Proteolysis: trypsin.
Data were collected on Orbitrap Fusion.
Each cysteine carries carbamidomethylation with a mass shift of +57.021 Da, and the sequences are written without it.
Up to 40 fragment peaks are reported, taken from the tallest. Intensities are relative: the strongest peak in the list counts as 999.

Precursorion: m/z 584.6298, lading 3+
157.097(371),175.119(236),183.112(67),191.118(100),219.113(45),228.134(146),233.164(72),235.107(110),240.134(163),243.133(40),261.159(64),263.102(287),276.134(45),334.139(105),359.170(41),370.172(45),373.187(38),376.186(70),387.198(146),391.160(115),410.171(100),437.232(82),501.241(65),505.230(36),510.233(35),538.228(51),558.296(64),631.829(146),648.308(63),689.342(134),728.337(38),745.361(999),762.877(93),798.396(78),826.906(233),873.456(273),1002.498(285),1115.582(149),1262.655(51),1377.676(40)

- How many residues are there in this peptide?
  15 residues in total.

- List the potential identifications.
  #1 VGAFDFLEKPFNPDR (99%)

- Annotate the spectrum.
  b2 (157.097), y1 (175.119), internal AF-CO (191.118), internal AF (219.113), b3 (228.134), internal FL-CO (233.164), internal FD-CO (235.107), internal LE (243.133), internal FL (261.159), internal FD (263.102), internal GAF (276.134), internal AFD (334.139), internal PFN (359.170), y3-NH3 (370.172), y6++ (373.187), internal DFL (376.186), y3 (387.198), internal GAFD (391.160), internal FDF (410.171), y7++ (437.232), y4 (501.241), internal DFLE (505.230), y9++ (558.296), y10++ (631.829), y5 (648.308), y11++ (689.342), y6-NH3 (728.337), y6 (745.361), y12++ (762.877), y13++ (798.396), y14++ (826.906), y7 (873.456), y8 (1002.498), y9 (1115.582), y10 (1262.655), y11 (1377.676)

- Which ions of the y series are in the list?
  y1, y3, y4, y5, y6, y7, y8, y9, y10, y11, y12, y13 and y14.

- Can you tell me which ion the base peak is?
  m/z 745.361: y6, the last 6 residues (PFNPDR), charge 1+.